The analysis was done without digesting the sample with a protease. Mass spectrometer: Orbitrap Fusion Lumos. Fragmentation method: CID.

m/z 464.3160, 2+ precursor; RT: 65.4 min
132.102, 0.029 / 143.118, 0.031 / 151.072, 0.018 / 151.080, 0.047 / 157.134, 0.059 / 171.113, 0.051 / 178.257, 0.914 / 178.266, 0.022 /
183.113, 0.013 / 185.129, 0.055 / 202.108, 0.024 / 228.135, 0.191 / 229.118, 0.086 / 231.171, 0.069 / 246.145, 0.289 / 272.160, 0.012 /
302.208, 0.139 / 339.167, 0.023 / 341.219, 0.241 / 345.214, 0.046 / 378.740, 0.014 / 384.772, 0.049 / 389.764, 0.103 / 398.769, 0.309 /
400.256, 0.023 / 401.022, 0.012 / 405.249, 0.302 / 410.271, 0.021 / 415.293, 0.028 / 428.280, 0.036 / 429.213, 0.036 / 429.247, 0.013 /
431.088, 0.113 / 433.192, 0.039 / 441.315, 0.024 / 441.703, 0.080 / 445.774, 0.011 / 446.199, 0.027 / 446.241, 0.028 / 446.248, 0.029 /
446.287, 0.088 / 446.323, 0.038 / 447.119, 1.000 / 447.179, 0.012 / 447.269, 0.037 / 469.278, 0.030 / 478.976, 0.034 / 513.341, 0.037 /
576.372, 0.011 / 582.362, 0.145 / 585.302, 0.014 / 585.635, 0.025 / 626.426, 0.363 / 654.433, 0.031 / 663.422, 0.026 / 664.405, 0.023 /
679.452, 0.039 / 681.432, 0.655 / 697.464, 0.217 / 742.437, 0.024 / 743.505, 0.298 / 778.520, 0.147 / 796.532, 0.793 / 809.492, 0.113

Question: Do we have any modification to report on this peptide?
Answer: No.

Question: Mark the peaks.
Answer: 796.532 (b8), 626.426 (b6), 398.769 (b8++), 743.505 (y7), 697.464 (b7), 778.520 (b8-H2O), 302.208 (y3), 389.764 (b8-H2O++), 231.171 (y2), 157.134 (a2), 185.129 (b2), 679.452 (b7-H2O), 513.341 (b5), 132.102 (y1), 415.293 (y4), 400.256 (b4), 272.160 (b3)

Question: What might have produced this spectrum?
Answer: {"ALSKIIAVL": "secure"}

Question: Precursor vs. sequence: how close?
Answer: The expected m/z is 464.3155, making the error +1.1 ppm.

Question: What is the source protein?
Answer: Exocyst complex component 6 (EXOC6, Q8TAG9), residues 368 to 376.

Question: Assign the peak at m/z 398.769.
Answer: The peak at m/z 398.769 is assigned to b8++, which represents the first 8 residues (ALSKIIAV), charge 2+.